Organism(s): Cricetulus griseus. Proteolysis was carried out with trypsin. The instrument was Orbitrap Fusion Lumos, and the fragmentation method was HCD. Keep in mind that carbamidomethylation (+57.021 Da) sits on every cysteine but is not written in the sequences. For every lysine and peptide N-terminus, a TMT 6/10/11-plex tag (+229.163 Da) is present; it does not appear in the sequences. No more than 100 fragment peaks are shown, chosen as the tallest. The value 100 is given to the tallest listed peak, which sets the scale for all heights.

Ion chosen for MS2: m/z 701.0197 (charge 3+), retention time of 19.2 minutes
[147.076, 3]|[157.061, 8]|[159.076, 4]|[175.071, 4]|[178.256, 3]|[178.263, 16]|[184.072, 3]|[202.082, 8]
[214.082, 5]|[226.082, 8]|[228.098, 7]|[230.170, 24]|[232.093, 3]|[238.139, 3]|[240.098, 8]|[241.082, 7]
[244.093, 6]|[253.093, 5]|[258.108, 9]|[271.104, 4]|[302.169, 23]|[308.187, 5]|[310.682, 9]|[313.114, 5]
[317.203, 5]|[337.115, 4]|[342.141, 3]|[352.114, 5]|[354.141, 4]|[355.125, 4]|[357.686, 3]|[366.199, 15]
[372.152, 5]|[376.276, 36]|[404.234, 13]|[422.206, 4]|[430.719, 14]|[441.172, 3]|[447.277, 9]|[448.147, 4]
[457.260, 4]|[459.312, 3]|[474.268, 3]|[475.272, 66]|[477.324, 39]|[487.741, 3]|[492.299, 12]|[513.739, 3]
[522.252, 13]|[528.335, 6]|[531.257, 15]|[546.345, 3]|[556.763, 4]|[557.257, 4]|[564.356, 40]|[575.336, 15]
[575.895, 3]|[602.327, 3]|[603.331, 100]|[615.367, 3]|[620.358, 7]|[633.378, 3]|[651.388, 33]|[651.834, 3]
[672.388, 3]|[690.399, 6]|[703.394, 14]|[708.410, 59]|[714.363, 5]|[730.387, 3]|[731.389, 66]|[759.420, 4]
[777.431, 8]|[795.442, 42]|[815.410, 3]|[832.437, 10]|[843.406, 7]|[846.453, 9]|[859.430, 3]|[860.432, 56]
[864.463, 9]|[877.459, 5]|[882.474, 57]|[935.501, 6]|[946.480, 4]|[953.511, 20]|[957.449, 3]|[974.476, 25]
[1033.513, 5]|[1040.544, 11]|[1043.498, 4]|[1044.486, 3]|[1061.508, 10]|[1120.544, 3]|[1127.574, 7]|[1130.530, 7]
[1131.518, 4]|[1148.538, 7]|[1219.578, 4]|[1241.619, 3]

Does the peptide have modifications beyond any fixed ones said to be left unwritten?
Modifications to report: none.

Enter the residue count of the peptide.
Number of residues: 17.

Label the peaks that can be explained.
b4: 603.331
b3: 475.272
b5: 731.389
y5: 708.410
y7: 882.474
b6: 860.432
y6: 795.442
y3: 564.356
y2: 477.324
y1: 376.276
y4: 651.388
b7: 974.476
intact tag: 230.170
y8: 953.511
a4: 575.336
a5: 703.394
b2: 404.234
y9: 1040.544
a6: 832.437
b8: 1061.508
int(QE): 258.108
a3: 447.277
y7-18: 864.463
int(EN-18): 226.082
int(NS): 202.082
int(SS-18): 157.061
y6-18: 777.431
int(QE-18): 240.098
b6-17: 843.406
y10: 1127.574
b9-18: 1130.530
b9: 1148.538
int(EN): 244.093
y5-18: 690.399
y8-18: 935.501
int(SSG-18): 214.082
b5-17: 714.363
a8: 1033.513
int(QEN): 372.152
b1: 317.203
b10: 1219.578
b9-17: 1131.518
int(SA): 159.076
b8-18: 1043.498
b3-18: 457.260
a7: 946.480
int(SS): 175.071
int(QEN-18): 354.141
y4-18: 633.378
int(NS-18): 184.072
a9: 1120.544
y2-18: 459.312
b8-17: 1044.486
int(SSG): 232.093
int(SS-28): 147.076
b7-17: 957.449
y11: 1241.619
y3-18: 546.345

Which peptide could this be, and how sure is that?
- SSAQQENSSASSGSSTK | 99%

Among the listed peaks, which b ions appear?
b1, b2, b3, b4, b5, b6, b7, b8, b9 and b10.

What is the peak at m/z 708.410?
m/z 708.410 is y5: the last 5 residues (GSSTK), charge 1+.